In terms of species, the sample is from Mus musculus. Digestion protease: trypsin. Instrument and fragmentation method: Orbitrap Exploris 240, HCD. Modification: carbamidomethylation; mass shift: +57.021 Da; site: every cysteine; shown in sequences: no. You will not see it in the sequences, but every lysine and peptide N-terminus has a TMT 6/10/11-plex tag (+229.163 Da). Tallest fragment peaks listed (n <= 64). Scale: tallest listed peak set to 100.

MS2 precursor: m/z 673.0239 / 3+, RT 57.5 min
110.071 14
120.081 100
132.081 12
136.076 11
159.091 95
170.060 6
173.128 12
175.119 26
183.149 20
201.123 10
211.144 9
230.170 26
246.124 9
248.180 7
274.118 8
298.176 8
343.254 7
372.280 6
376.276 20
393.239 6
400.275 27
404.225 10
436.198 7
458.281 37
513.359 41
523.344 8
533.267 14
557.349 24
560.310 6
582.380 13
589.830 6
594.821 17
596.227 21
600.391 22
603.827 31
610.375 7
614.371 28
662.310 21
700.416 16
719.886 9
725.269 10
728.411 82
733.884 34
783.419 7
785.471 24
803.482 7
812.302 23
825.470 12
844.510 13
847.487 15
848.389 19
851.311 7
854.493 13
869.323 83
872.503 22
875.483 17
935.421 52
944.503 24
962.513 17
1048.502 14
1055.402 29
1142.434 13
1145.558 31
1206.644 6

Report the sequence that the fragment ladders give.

Taking the precursor at m/z 673.0239 with its charge of 3+, we get a neutral mass of 2016.050 Da.

With water plus a proton (19.018) as the starting point, the y ladder from the C-terminus reads:
y1 175.119: +156.101 = R
y3 404.225: +229.106 = maybe Q + T; order not shown
y4 533.267: +129.042 = E
y5 662.310: +129.043 = E
y6 848.389: +186.079 = W
y7 935.421: +87.032 = S
y8 1048.502: +113.081 = L/I
y9 1145.558: +97.056 = P
Step from the final y ion to the whole peptide (MH+): 871.50 = a gap (residues unknown)

b series, reading in from the N-terminus, initial value a proton (1.007):
b2 400.275: +399.268 = maybe A + V, or G + L/I, after taking off the terminal +229.16; order not shown
b3 513.359: +113.084 = L/I
b4 600.391: +87.032 = S
b6 785.471: +185.080 = maybe A + N, or G + Q; order not shown
b7 872.503: +87.032 = S

These steps get as far as [gap 399.268]LS[gap 185.080]SPLSWEE[gap 229.106]R, leaving the gaps open. L stands for leucine or isoleucine, which have the same mass.

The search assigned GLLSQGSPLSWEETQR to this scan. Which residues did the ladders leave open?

- [TMT6plex]-GL: calculated 399.268, observed 399.268
- QG: calculated 185.080, observed 185.080
- TQ: calculated 229.106, observed 229.106
Total: 2016.048 Da calculated, 2016.050 Da from the precursor.

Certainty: confident, 99%
Ion assignments: 159.091 W immonium | 175.119 y1 | 230.170 whole tag | 298.176 internal SPL | 372.280 a2 | 400.275 b2 | 404.225 y3 | 513.359 b3 | 533.267 y4 | 582.380 b4-H2O | 600.391 b4 | 662.310 y5 | 785.471 b6 | 844.510 a7 | 848.389 y6 | 854.493 b7-H2O | 872.503 b7 | 935.421 y7 | 1048.502 y8 | 1145.558 y9
Likely also present: LDVGNFSWGSECCTR, 3+, precursor 672.98. Ions: 436.198 y3 | 458.281 b2 | 557.349 b3 | 596.227 y4 | 614.371 b4 | 725.269 y5 | 728.411 b5 | 812.302 y6 | 869.323 y7 | 875.483 b6 | 962.513 b7 | 1055.402 y8 | 1142.434 y9